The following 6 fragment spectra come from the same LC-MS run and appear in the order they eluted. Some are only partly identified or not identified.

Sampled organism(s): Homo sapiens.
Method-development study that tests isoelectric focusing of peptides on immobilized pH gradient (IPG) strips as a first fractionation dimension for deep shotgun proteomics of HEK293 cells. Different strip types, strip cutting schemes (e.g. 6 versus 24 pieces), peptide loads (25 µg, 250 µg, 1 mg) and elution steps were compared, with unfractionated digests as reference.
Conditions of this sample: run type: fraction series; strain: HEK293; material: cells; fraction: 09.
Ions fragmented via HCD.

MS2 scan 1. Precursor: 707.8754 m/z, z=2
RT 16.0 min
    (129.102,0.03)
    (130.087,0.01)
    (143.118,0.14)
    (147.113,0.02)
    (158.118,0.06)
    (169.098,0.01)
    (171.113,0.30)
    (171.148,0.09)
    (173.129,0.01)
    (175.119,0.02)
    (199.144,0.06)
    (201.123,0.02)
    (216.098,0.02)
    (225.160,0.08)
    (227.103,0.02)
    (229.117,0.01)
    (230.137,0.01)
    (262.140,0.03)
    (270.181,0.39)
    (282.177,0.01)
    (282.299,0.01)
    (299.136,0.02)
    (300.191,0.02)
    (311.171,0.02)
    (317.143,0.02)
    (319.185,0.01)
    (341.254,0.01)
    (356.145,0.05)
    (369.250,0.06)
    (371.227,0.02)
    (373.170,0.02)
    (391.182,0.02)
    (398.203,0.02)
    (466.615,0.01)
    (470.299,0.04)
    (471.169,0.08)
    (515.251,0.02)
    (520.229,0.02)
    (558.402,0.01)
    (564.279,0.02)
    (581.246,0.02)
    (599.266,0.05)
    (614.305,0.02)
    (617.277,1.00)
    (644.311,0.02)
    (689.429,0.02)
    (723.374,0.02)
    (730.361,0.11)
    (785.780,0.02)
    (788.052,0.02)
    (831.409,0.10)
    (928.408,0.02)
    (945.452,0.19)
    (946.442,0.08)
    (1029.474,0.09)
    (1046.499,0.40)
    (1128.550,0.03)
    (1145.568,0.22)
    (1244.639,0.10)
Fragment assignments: 129.102 y1-H2O | 130.087 y1-NH3 | 143.118 a2 | 147.113 y1 | 171.113 b2 | 171.148 internal VV-CO | 173.129 internal VT-CO | 199.144 internal VV | 201.123 internal VT | 216.098 internal TN | 227.103 internal PQ[Deamidated] | 262.140 y2 | 270.181 b3 | 299.136 internal TNT-H2O | 300.191 internal VVT | 317.143 internal TNT | 341.254 a4 | 356.145 internal PQ[Deamidated]E | 369.250 b4 | 373.170 y3-H2O | 391.182 y3 | 470.299 b5 | 471.169 internal PQ[Deamidated]ED | 520.229 y4 | 564.279 y10-H2O 2+ | 599.266 y5-H2O | 614.305 y11-NH3 2+ | 617.277 y5 | 730.361 y6 | 831.409 y7 | 945.452 y8 | 1029.474 y9-NH3 | 1046.499 y9 | 1128.550 y10-NH3 | 1145.568 y10 | 1244.639 y11
Call: AVVVTNTIPQ[Deamidated]EDK, very high

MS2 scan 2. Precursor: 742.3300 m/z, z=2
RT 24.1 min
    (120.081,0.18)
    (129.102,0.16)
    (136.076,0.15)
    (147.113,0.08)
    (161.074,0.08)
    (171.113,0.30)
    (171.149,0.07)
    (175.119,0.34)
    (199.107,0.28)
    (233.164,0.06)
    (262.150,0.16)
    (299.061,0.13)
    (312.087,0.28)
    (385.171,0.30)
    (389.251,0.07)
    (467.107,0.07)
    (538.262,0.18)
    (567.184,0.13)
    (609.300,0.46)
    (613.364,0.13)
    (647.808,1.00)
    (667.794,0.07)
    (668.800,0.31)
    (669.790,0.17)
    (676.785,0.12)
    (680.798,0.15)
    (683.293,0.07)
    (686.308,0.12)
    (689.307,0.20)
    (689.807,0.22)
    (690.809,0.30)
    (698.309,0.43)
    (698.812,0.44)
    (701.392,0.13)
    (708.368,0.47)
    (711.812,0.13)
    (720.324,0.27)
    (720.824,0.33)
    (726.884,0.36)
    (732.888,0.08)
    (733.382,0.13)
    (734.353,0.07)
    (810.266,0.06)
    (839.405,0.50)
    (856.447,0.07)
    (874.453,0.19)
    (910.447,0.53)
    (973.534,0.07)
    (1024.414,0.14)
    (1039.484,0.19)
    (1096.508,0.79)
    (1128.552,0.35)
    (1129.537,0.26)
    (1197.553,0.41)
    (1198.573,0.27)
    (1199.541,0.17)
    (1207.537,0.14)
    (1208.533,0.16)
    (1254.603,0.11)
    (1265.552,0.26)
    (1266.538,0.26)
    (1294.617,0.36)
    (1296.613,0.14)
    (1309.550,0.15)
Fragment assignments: 120.081 F immonium | 175.119 y1 | 262.150 y2 | 385.171 internal PTGE | 538.262 y4 | 609.300 y5 | 647.808 y12 2+ | 708.368 y6 | 839.405 y7 | 910.447 y8 | 1039.484 y9 | 1096.508 y10 | 1197.553 y11 | 1294.617 y12 | 1309.550 b12
Call: [Acetyl]-M[Oxidation]PTGEAMVAFESR, very high

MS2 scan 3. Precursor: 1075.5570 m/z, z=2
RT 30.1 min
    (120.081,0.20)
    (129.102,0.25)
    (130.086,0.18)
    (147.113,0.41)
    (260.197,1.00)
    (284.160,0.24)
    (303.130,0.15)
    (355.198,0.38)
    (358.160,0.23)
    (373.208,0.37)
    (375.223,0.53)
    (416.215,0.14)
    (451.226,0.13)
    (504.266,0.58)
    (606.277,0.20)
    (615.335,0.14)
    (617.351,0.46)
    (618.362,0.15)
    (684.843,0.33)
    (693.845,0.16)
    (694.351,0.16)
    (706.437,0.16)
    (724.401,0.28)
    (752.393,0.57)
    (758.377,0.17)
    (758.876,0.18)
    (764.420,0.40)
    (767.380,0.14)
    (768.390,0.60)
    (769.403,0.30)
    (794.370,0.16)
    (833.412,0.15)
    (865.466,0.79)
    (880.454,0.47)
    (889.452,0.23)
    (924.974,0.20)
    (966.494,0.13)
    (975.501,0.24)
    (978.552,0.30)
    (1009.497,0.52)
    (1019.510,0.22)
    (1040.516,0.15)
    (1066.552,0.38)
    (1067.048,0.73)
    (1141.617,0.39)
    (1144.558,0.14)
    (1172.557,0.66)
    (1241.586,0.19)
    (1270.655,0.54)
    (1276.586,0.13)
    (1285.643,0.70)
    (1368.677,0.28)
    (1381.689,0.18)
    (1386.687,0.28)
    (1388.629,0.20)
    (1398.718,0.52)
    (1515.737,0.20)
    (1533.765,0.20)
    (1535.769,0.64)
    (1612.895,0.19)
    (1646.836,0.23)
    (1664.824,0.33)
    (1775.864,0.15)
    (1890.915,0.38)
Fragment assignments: 120.081 F immonium | 129.102 y1-H2O | 130.086 y1-NH3 | 147.113 y1 | 260.197 y2 | 284.160 b3-H2O | 355.198 b4-H2O | 358.160 internal LED | 373.208 b4 | 375.223 y3 | 451.226 internal ALEH | 504.266 y4 | 615.335 b6 | 617.351 y5 | 684.843 b12-H2O 2+ | 693.845 b12 2+ | 694.351 b12 2+ iso1 | 724.401 a7 | 752.393 b7 | 758.377 b13-H2O 2+ | 758.876 b13-NH3 2+ | 764.420 y6 | 767.380 b13 2+ | 768.390 y12 2+ | 865.466 y7 | 880.454 b8 | 889.452 y14 2+ | 924.974 y15 2+ | 966.494 y16-H2O 2+ | 975.501 y16 2+ | 978.552 y8 | 1009.497 b9 | 1066.552 precursor-H2O 2+ | 1067.048 precursor-NH3 2+ | 1141.617 y9 | 1144.558 a10 | 1172.557 b10 | 1270.655 y10 | 1285.643 b11 | 1368.677 b12-H2O | 1381.689 y11-NH3 | 1386.687 b12 | 1398.718 y11 | 1515.737 b13-H2O | 1533.765 b13 | 1535.769 y12 | 1646.836 b14 | 1664.824 y13 | 1775.864 b15 | 1890.915 b16
Call: LSTALEHQEYITFLEDLK, very high

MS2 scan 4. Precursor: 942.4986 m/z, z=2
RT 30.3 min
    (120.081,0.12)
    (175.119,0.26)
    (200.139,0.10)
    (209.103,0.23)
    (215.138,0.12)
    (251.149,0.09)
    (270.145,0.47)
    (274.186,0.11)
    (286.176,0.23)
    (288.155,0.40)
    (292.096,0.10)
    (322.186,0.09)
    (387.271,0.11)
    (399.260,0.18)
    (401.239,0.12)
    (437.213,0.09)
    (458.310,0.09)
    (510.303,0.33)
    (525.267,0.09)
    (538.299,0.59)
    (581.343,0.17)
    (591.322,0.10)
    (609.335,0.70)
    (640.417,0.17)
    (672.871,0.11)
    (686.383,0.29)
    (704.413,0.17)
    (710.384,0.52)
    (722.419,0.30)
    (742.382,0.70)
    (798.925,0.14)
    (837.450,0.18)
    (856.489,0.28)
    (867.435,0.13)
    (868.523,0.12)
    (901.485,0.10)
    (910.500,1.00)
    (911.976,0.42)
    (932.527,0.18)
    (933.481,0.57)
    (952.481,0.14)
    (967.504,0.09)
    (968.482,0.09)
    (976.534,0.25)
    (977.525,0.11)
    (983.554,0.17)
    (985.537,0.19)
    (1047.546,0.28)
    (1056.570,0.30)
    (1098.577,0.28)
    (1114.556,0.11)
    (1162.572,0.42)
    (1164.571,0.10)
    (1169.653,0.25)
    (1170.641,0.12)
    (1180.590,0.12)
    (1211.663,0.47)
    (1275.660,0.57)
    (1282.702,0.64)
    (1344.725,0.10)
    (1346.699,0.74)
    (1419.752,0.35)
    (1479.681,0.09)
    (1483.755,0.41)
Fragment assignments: 175.119 y1 | 209.103 internal HA | 251.149 internal IH | 270.145 b3-H2O | 274.186 y2 | 288.155 b3 | 322.186 internal IHA | 387.271 y3 | 401.239 b4 | 437.213 internal HALD | 458.310 y4 | 510.303 a5 | 538.299 b5 | 581.343 a6 | 591.322 b6-H2O | 609.335 b6 | 640.417 y6-CH4SO | 704.413 y6 | 710.384 y13-CH4SO 2+ | 722.419 b7 | 742.382 y13 2+ | 798.925 y14 2+ | 837.450 b8 | 868.523 y8-CH4SO | 910.500 precursor-CH4SO 2+ | 932.527 y8 | 952.481 b9 | 983.554 y9-CH4SO | 1047.546 y9 | 1098.577 y10-CH4SO | 1162.572 y10 | 1180.590 b11 | 1211.663 y11-CH4SO | 1275.660 y11 | 1282.702 y12-CH4SO | 1346.699 y12 | 1419.752 y13-CH4SO | 1483.755 y13
Call: SSLIHALDDLDM[Oxidation]VAIVR, very high

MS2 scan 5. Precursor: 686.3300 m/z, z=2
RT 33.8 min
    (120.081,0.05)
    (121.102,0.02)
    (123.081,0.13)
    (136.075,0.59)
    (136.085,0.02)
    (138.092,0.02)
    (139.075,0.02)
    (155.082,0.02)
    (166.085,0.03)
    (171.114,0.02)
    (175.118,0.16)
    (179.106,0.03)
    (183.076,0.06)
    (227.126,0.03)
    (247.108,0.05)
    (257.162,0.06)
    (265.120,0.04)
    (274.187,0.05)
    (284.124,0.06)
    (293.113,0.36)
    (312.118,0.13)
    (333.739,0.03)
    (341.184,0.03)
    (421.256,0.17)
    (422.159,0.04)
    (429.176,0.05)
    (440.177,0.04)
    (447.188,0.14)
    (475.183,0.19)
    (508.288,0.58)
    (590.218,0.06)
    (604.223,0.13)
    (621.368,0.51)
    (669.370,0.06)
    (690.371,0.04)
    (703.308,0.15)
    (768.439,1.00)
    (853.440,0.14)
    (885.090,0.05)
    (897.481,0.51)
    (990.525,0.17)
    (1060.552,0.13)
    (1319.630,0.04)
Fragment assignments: 120.081 F immonium | 136.075 Y immonium | 155.082 a2 | 175.118 y1 | 183.076 b2 | 257.162 y2-NH3 | 265.120 internal EY-CO | 274.187 y2 | 284.124 a3 | 293.113 internal EY | 312.118 b3 | 421.256 y3 | 422.159 internal EYE | 447.188 a4 | 475.183 b4 | 508.288 y4 | 604.223 b5 | 621.368 y5 | 768.439 y6 | 897.481 y7 | 1060.552 y8
Call: [Gln->pyro-Glu]-QAEYEFLSFVR, very high

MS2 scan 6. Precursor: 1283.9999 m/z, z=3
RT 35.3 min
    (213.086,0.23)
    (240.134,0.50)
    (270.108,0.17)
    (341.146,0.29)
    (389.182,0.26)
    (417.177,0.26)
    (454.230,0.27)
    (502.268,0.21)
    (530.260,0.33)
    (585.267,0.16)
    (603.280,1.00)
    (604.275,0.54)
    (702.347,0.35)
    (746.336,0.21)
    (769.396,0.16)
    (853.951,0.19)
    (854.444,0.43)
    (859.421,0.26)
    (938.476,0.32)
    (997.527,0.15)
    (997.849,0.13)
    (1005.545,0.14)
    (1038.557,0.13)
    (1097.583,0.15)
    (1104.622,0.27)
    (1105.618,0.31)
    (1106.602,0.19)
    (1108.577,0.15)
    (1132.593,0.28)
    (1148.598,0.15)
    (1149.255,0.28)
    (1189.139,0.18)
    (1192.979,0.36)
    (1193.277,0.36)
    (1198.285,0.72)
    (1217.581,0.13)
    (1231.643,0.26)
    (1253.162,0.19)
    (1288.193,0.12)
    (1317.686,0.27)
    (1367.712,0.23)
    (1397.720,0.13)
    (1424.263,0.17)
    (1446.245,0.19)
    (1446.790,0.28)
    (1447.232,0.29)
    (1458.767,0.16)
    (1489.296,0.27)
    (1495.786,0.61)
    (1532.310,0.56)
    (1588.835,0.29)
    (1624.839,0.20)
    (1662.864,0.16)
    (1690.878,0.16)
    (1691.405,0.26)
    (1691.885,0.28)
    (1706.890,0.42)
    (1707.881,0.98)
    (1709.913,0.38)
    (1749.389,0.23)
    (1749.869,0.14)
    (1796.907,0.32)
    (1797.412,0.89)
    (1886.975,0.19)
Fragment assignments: 240.134 b3-H2O | 270.108 internal PDG | 341.146 internal PDQ | 417.177 internal PDGF | 454.230 internal PDQL | 530.260 internal PDGFL | 585.267 y5-H2O | 603.280 y5 | 702.347 y6 | 769.396 b8-H2O | 854.444 y15 2+ | 938.476 y8 | 997.527 y18 2+ | 1108.577 y10 | 1132.593 y21 2+ | 1189.139 y22 2+ | 1198.285 y33 3+ | 1253.162 y23 2+ | 1367.712 y25 2+ | 1424.263 y26 2+ | 1532.310 y28 2+ | 1588.835 y29 2+ | 1690.878 y31 2+ | 1707.881 y15 | 1796.907 y33 2+ | 1797.412 y33 2+ iso1
Call: ASVPDGFLSELTQQLAQATGKPPQ[Deamidated]YIAVHVVPDQLM, moderate; or ASVPDGFLSELTQQLAQ[Deamidated]ATGKPPQYIAVHVVPDQLM, very low
Same sequence; the site is what is uncertain.